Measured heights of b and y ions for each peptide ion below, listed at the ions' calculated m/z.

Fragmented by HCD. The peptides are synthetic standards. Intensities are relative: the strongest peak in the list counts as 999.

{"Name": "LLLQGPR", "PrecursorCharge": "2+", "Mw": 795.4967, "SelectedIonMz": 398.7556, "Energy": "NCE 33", "mz": [175.119, 227.175, 272.172, 285.672, 329.193, 457.252, 570.336, 683.420], "rel_int": [86, 285, 35, 17, 238, 360, 999, 286], "assignment": ["y1", "b2", "y2", "y5^2+", "y3", "y4", "y5", "y6"]}

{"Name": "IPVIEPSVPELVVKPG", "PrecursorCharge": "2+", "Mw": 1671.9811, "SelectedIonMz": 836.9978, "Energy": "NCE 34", "mz": [173.092, 211.144, 301.187, 310.213, 423.297, 552.339, 835.492, 838.503, 1061.588, 1121.656, 1174.672], "rel_int": [549, 384, 187, 999, 130, 242, 252, 219, 164, 252, 100], "assignment": ["y2", "b2", "y3", "b3", "b4", "b5", "b8", "y8", "b10", "y11", "b11"]}

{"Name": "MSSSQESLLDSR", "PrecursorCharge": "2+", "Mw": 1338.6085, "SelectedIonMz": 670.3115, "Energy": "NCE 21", "mz": [175.119, 219.080, 262.151, 306.112, 377.178, 393.144, 474.243, 490.262, 517.759, 521.202, 561.275, 603.346, 604.791, 650.245, 690.378, 737.277, 819.421, 850.361, 947.479, 963.445, 1034.511, 1078.472, 1121.543, 1208.575], "rel_int": [54, 460, 684, 45, 546, 114, 88, 456, 102, 339, 541, 282, 388, 315, 999, 117, 865, 134, 447, 176, 421, 300, 642, 278], "assignment": ["y1", "b2", "y2", "b3", "y3", "b4", "y8^2+", "y4", "y9^2+", "b5", "y10^2+", "y5", "y11^2+", "b6", "y6", "b7", "y7", "b8", "y8", "b9", "y9", "b10", "y10", "y11"]}

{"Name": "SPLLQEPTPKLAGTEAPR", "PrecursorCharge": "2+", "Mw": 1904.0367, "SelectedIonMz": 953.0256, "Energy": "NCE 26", "mz": [272.172, 298.176, 343.209, 411.260, 539.319, 619.349, 630.321, 668.361, 683.870, 701.358, 747.899, 804.441, 814.442, 860.983, 866.462, 909.510, 1039.589, 1091.609, 1140.637, 1204.694, 1237.690, 1275.731, 1366.733, 1494.791], "rel_int": [67, 200, 163, 196, 198, 61, 85, 594, 66, 94, 267, 310, 85, 154, 102, 68, 195, 19, 22, 19, 999, 25, 238, 114], "assignment": ["y2", "b3", "y3", "b4", "b5", "y12^2+", "y6", "b6", "y13^2+", "y7", "y14^2+", "y15^2+", "y8", "y16^2+", "b8", "y17^2+", "y10", "b10", "y11", "b11", "y12", "b12", "y13", "y14"]}

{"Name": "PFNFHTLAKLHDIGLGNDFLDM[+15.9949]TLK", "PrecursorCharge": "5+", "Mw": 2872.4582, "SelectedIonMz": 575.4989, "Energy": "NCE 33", "mz": [147.113, 245.128, 260.197, 322.153, 359.171, 361.245, 368.699, 372.677, 429.219, 506.240, 508.280, 531.284, 568.979, 587.986, 623.307, 626.000, 643.299, 649.340, 653.856, 664.343, 711.370, 736.391, 767.912, 796.423, 852.965, 857.430, 881.475, 883.459, 938.497, 996.010], "rel_int": [209, 178, 98, 140, 174, 79, 70, 124, 76, 45, 212, 483, 193, 191, 999, 106, 69, 57, 79, 335, 129, 950, 99, 303, 110, 86, 235, 169, 85, 188], "assignment": ["y1", "b2", "y2", "b5^2+", "b3", "y3", "y6^2+", "b6^2+", "b7^2+", "b4", "y4", "b14^3+", "b15^3+", "b16^3+", "y5", "b17^3+", "b5", "y17^3+", "b11^2+", "b18^3+", "b12^2+", "y6", "b13^2+", "b14^2+", "b15^2+", "b7", "b16^2+", "y7", "b17^2+", "b18^2+"]}

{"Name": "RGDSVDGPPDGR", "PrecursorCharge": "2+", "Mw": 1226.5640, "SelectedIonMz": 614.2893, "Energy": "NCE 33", "mz": [175.119, 214.130, 232.140, 329.157, 347.167, 392.683, 416.189, 515.257, 541.273, 598.294, 630.284, 687.306, 713.321, 784.358, 812.390, 899.422, 996.438, 1014.449, 1053.460, 1071.470], "rel_int": [53, 15, 999, 212, 10, 16, 20, 18, 48, 848, 918, 122, 26, 22, 12, 141, 543, 12, 39, 46], "assignment": ["y1", "b2", "y2", "b3", "y3", "b8^2+", "b4", "b5", "y5", "y6", "b6", "b7", "y7", "b8", "y8", "y9", "b10", "y10", "b11", "y11"]}

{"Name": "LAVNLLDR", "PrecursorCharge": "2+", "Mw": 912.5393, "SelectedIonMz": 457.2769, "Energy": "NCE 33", "mz": [175.119, 185.128, 284.197, 290.146, 315.682, 365.216, 398.240, 400.735, 403.230, 516.314, 630.357, 729.425, 800.462], "rel_int": [410, 825, 63, 147, 17, 35, 71, 23, 388, 412, 999, 928, 528], "assignment": ["y1", "b2", "b3", "y2", "y5^2+", "y6^2+", "b4", "y7^2+", "y3", "y4", "y5", "y6", "y7"]}

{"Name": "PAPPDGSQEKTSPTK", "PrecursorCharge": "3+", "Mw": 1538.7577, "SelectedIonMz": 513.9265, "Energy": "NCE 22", "mz": [147.113, 169.097, 248.160, 266.150, 267.150, 331.198, 345.213, 363.203, 395.719, 432.245, 459.748, 478.230, 503.264, 504.243, 531.775, 533.293, 535.251, 554.767, 589.288, 598.283, 622.283, 637.815, 661.388, 686.341, 697.333, 721.860, 750.342, 790.430, 879.384, 1062.543, 1274.622], "rel_int": [15, 367, 2, 16, 3, 7, 6, 2, 2, 3, 3, 22, 2, 3, 73, 12, 3, 2, 8, 3, 13, 146, 4, 999, 10, 81, 2, 2, 3, 2, 2], "assignment": ["y1", "b2", "y2", "b3", "y5^2+", "y6^2+", "y3", "b4", "y7^2+", "y4", "y8^2+", "b5", "y9^2+", "b10^2+", "y10^2+", "y5", "b6", "b11^2+", "y11^2+", "b12^2+", "b7", "y12^2+", "y6", "y13^2+", "b14^2+", "y14^2+", "b8", "y7", "b9", "y10", "y12"]}

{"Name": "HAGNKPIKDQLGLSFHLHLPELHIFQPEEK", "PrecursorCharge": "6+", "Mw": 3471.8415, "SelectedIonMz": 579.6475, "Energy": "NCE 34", "mz": [147.113, 209.103, 240.138, 266.125, 276.155, 303.161, 343.178, 359.703, 380.168, 423.751, 481.264, 502.251, 508.263, 514.264, 536.295, 545.294, 570.806, 577.314, 581.981, 601.836, 619.676, 623.000, 630.346, 635.327, 665.362, 683.854, 686.888, 701.034, 703.057, 718.399, 730.404, 735.408, 740.396, 757.736, 777.378, 795.430, 808.925, 816.117, 865.467, 872.468, 890.462, 1027.521, 1366.700], "rel_int": [544, 649, 175, 146, 409, 90, 56, 122, 198, 80, 160, 999, 270, 340, 121, 374, 334, 152, 143, 127, 95, 81, 285, 85, 369, 456, 130, 230, 122, 139, 185, 217, 198, 229, 613, 159, 161, 117, 227, 133, 413, 101, 172], "assignment": ["y1", "b2", "b7^3+", "b3", "y2", "b6^2+", "y8^3+", "b7^2+", "b4", "b8^2+", "b9^2+", "y4", "b5", "y8^2+", "b15^3+", "b10^2+", "y9^2+", "y14^3+", "b16^3+", "b11^2+", "b17^3+", "y15^3+", "b12^2+", "y10^2+", "b18^3+", "y11^2+", "b13^2+", "y17^3+", "b19^3+", "b7", "b14^2+", "b20^3+", "y12^2+", "y19^3+", "y6", "y20^3+", "y13^2+", "b22^3+", "y14^2+", "b16^2+", "y7", "y8", "y11"]}

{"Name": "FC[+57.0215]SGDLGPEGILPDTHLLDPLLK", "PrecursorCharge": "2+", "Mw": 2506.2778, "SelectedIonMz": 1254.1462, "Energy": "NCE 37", "mz": [147.113, 260.197, 308.106, 373.281, 395.138, 470.334, 567.187, 585.361, 631.361, 680.271, 698.445, 737.292, 811.529, 948.588, 1020.409, 1049.635, 1133.493, 1164.662, 1261.715, 1374.799, 1487.883, 1544.905, 1771.000, 1828.021], "rel_int": [120, 368, 371, 90, 52, 999, 158, 131, 30, 38, 101, 52, 71, 73, 32, 115, 13, 17, 252, 101, 12, 44, 20, 22], "assignment": ["y1", "y2", "b2", "y3", "b3", "y4", "b5", "y5", "y11^2+", "b6", "y6", "b7", "y7", "y8", "b10", "y9", "b11", "y10", "y11", "y12", "y13", "y14", "y16", "y17"]}

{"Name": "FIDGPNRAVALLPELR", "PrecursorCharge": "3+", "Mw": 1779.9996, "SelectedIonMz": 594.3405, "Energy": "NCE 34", "mz": [175.119, 257.653, 261.160, 288.203, 314.195, 376.187, 400.706, 417.246, 433.208, 436.225, 485.759, 514.298, 521.277, 626.380, 627.382, 674.907, 703.417, 740.466, 760.931, 800.405, 811.504, 817.473, 871.442, 910.572, 970.510, 981.609, 1041.548, 1154.632, 1267.716], "rel_int": [91, 89, 92, 268, 9, 33, 5, 24, 6, 15, 21, 500, 35, 5, 120, 94, 832, 89, 999, 8, 141, 124, 31, 26, 25, 33, 107, 71, 14], "assignment": ["y1", "y4^2+", "b2", "y2", "y5^2+", "b3", "b7^2+", "y3", "b4", "b8^2+", "b9^2+", "y4", "b10^2+", "y11^2+", "y5", "y12^2+", "y13^2+", "y6", "y14^2+", "b7", "y7", "y15^2+", "b8", "y8", "b9", "y9", "b10", "b11", "b12"]}

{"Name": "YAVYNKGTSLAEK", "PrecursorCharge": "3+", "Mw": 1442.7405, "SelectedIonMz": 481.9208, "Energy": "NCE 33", "mz": [147.113, 235.108, 276.155, 334.176, 347.193, 417.240, 460.277, 474.261, 555.793, 605.327, 640.846, 648.356, 649.325, 705.378, 833.473, 947.516, 1110.579], "rel_int": [666, 944, 180, 99, 197, 95, 55, 430, 999, 719, 765, 159, 74, 935, 403, 368, 151], "assignment": ["y1", "b2", "y2", "b3", "y3", "y8^2+", "y4", "y9^2+", "y10^2+", "y11^2+", "y12^2+", "y6", "b12^2+", "y7", "y8", "y9", "y10"]}

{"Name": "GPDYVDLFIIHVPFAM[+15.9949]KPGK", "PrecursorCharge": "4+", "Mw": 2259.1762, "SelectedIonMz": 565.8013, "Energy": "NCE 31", "mz": [147.113, 155.081, 204.134, 270.108, 301.187, 414.234, 429.282, 433.172, 446.241, 451.929, 495.776, 500.951, 532.240, 538.646, 564.305, 576.317, 620.847, 635.827, 647.354, 677.389, 685.361, 750.923, 760.351, 794.423, 807.465, 864.979, 891.476, 907.420, 914.513, 990.544, 1127.603], "rel_int": [58, 287, 38, 611, 228, 64, 45, 154, 310, 54, 109, 98, 117, 57, 345, 150, 321, 43, 120, 430, 61, 691, 168, 61, 241, 705, 999, 88, 276, 116, 61], "assignment": ["y1", "b2", "y2", "b3", "y3", "y11^3+", "y4", "b4", "y8^2+", "y12^3+", "y9^2+", "y13^3+", "b5", "y14^3+", "y10^2+", "y5", "y11^2+", "b11^2+", "y6", "y12^2+", "b12^2+", "y13^2+", "b7", "y7", "y14^2+", "y15^2+", "y8", "b8", "y16^2+", "y9", "y10"]}